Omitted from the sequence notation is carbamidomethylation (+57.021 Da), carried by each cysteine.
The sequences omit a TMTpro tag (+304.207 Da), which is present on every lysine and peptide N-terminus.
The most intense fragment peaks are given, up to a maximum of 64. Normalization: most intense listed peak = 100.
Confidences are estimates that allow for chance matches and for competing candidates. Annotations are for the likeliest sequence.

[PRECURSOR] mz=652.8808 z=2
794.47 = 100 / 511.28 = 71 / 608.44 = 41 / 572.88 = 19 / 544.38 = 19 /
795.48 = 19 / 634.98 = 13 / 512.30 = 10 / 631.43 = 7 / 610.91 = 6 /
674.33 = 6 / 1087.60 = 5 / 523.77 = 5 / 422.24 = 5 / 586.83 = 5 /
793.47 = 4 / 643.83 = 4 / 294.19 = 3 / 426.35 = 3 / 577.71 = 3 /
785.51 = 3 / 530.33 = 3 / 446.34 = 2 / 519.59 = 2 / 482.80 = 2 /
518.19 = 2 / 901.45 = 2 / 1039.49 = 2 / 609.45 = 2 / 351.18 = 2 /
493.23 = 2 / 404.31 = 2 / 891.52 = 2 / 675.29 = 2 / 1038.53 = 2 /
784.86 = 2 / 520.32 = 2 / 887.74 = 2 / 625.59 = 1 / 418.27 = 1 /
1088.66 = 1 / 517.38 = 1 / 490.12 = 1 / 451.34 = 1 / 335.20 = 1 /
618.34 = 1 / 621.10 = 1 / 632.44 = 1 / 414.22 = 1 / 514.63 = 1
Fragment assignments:
y6: 511.28
y6+i: 512.30
b3: 631.43
b3+i: 632.44
parent-H2O^2: 643.83
y7: 674.33
y7+i: 675.29
b4: 794.47
b4+i: 795.48
b7: 1087.60
b7+i: 1088.66
Assignment: VQVYPPVGAA - 0.99
Formula: C55[13C]7H98N12[15N]2O16
Precursor error: +0.7 ppm
Explained intensity: 57%
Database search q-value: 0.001
Protein match: S-arrestin (SAG, P10523)

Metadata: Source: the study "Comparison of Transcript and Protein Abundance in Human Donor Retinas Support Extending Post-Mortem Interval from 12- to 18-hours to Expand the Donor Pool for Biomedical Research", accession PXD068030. The sample is from Homo sapiens. Experimental condition: material: retina (macular punch inferior to fovea); mixed in multiplex: post-mortem interval 12 h and 18 h, 7 donors; fraction: high pH fraction 23% acetonitrile. The protease used was trypsin. Note that the data were acquired on Orbitrap Eclipse with CID fragmentation. Fragment masses are of low resolution, good to about 0.5 m/z.